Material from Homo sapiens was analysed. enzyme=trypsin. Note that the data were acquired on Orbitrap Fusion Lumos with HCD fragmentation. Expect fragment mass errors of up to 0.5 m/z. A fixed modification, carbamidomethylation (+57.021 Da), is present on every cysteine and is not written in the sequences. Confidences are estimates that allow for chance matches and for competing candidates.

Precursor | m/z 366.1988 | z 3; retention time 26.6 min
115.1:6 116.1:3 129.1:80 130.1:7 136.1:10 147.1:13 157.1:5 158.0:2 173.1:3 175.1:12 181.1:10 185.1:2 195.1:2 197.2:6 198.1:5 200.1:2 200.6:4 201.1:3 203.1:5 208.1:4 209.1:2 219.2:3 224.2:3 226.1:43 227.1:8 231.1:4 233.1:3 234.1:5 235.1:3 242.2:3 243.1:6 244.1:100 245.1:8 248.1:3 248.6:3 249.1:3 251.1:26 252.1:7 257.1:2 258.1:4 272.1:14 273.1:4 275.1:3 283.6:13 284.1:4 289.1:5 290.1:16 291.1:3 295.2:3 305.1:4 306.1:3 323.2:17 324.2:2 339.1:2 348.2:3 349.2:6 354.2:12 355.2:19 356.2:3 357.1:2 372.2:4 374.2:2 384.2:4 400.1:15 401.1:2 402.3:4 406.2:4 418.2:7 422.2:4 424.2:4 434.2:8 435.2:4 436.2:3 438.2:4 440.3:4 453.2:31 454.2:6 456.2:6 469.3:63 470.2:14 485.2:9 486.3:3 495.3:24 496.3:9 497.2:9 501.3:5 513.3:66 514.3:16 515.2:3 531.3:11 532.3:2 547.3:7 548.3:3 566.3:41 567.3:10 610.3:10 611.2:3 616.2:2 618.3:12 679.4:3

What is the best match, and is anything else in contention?
1) ECKLPPQPK, probability 99%

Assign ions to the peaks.
  129.1 y1-H2O
  147.1 y1
  226.1 y2-H2O
  244.1 y2
  272.1 b2-H2O
  283.6 y5^2
  290.1 b2
  354.2 y3-H2O or b6-H2O^2
  355.2 y3-NH3
  356.2 y3-NH3+i
  372.2 y3
  400.1 b3-H2O
  418.2 b3
  469.3 y4
  470.2 y4+i
  513.3 b4-H2O
  514.3 b4-H2O+i
  531.3 b4
  532.3 b4+i
  566.3 y5
  567.3 y5+i
  610.3 b5-H2O
  611.2 b5-H2O+i
  679.4 y6